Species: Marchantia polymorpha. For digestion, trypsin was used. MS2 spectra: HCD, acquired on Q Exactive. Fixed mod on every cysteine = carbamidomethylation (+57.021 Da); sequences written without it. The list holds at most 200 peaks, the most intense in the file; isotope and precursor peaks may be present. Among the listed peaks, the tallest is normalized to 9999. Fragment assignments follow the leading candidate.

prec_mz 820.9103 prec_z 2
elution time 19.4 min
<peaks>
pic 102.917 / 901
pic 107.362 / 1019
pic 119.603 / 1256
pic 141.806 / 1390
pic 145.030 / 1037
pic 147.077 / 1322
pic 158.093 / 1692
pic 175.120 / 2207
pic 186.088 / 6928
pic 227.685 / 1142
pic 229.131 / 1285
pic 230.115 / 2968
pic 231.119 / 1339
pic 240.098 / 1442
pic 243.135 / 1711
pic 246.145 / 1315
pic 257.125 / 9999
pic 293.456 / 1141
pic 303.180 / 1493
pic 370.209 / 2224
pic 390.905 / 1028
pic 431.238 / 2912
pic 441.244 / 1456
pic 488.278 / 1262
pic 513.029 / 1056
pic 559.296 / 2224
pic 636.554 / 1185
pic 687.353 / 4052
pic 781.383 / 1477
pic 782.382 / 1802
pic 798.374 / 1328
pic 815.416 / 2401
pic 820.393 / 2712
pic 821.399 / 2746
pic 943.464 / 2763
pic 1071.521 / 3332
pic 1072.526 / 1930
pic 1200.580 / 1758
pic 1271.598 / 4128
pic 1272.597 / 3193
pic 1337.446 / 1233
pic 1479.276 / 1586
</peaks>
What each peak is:
257.125  b3
186.088  b2
1271.598  y10
687.353  y5
1071.521  y8
1272.597  y10 13C
431.238  y3
943.464  y7
815.416  y6
370.209  b4
559.296  y4
175.120  y1
1072.526  y8 13C
1200.580  y9
158.093  a2
303.180  y2
441.244  b5
240.098  b3-NH3
798.374  y6-NH3
229.131  a3
Peptide candidates: {"NAALAEQQQQQQQR": "near certain, 99%"}
Mods: none
Molecular formula: C65H109N25O25
Theoretical neutral mass: 1639.8026 Da
Matched intensity: 64%
Neutral mass: 1639.806 Da